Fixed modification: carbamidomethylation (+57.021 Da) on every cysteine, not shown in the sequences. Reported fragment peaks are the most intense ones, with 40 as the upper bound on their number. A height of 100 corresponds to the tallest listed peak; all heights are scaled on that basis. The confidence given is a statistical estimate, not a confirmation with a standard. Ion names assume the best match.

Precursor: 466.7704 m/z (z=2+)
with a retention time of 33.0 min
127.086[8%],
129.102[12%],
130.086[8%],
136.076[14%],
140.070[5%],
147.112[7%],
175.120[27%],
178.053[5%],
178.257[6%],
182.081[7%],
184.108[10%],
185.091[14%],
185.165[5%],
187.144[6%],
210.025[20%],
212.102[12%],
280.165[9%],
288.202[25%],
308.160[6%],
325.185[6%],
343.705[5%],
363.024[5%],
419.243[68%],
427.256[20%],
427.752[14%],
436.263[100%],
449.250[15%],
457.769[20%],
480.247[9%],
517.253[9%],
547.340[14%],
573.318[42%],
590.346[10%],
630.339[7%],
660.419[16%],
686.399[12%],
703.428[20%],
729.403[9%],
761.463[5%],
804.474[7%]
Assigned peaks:
- 175.12: y1+
- 288.20: y2+
- 419.24: y3+
- 590.35: y4+
- 703.43: y5+
- 804.47: y6+
- 573.32: y4-NH3+
- 686.40: y5-NH3+
- 343.71: y5-NH3++
- 212.10: b2-H2O+
- 325.19: b3-H2O+
- 457.77: parent-H2O++
First choice: QTLK(+43.01)MIR - good, 90%
PTMs: carbamylation on K4
Elemental formula: C39H73N13O11S
Calculated mass: 931.5273 Da
Error: -1.2 ppm
Matched intensity: 41%
Backbone bonds with an ion: 6 of 6
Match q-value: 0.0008
Source protein: Large ribosomal subunit protein eL30 (Rpl30, P62889)
Residues: 33-39
Organism: Mus musculus

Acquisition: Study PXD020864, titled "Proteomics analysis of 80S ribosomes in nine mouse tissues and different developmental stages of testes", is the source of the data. The sample was prepared from Mus musculus. Sample details: material: liver; time: adult; extract: 80S ribosome (monosome) proteins. Enzymatic digestion was performed using trypsin. Run on Orbitrap Fusion Lumos, fragmented with HCD.